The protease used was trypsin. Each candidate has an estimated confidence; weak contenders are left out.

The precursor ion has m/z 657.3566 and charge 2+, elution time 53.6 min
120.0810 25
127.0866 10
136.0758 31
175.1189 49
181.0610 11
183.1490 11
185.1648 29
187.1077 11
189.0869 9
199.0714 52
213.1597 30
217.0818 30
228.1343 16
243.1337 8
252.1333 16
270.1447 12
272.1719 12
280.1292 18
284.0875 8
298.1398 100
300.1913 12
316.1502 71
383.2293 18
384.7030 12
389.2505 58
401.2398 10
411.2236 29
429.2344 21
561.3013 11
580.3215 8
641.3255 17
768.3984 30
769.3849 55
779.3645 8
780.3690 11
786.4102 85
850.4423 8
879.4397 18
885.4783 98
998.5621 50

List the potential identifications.
ESVLVQPGDTLR
P(correct): 99%

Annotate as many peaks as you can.
b3-H2O+ at 298.1398, y8+ at 885.4783, y7+ at 786.4102, b3+ at 316.1502, y3+ at 389.2505, y7-NH3+ at 769.3849, b2-H2O+ at 199.0714, y9+ at 998.5621, y1+ at 175.1189, b2+ at 217.0818, y7-H2O+ at 768.3984, VL internal at 213.1597, b4-H2O+ at 411.2236, VL-CO internal at 185.1648, b4+ at 429.2344, y6-NH3+ at 641.3255, VQ internal at 228.1343, SVL internal at 300.1913, y7-H2O++ at 384.7030, y5+ at 561.3013, SV internal at 187.1077, a4+ at 401.2398, a2+ at 189.0869

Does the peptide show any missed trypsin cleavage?
No, none.

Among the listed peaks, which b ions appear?
b2, b3 and b4.